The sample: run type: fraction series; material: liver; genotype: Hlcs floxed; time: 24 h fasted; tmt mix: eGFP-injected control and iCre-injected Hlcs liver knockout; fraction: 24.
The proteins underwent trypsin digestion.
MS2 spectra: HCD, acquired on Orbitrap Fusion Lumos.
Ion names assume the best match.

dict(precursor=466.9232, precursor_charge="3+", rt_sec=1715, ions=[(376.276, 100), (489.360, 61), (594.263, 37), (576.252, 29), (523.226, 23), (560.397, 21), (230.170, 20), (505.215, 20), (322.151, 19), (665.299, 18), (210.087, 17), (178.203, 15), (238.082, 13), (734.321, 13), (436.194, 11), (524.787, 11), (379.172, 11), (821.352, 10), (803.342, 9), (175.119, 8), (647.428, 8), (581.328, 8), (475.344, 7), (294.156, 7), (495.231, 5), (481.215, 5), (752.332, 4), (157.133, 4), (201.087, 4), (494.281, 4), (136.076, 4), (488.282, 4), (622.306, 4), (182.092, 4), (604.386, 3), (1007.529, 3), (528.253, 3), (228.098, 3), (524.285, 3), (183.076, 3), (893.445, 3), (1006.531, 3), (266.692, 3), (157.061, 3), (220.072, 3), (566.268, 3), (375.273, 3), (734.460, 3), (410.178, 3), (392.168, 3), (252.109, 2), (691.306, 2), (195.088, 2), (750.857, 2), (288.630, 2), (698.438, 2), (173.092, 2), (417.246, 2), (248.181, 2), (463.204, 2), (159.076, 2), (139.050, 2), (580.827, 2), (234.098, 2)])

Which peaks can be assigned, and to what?
159.076 (internal SA) | 195.088 (internal HG) | 230.170 (tag ion) | 252.109 (internal HGG) | 288.630 (b7-H2O++) | 294.156 (a3) | 322.151 (b3) | 376.276 (y1) | 379.172 (b4) | 436.194 (b5) | 489.360 (y2) | 495.231 (a6) | 505.215 (b6-H2O) | 523.226 (b6) | 560.397 (y3) | 566.268 (a7) | 576.252 (b7-H2O) | 594.263 (b7) | 647.428 (y4) | 665.299 (b8) | 734.321 (b9-H2O) | 734.460 (y5) | 752.332 (b9) | 821.352 (b10-H2O)

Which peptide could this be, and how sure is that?
(ac)-AAHGGSAASSALK(tmt)
Confidence: 99%

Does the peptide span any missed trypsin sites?
Count: 0.

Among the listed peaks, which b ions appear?
b3, b4, b5, b6, b7, b8 and b9.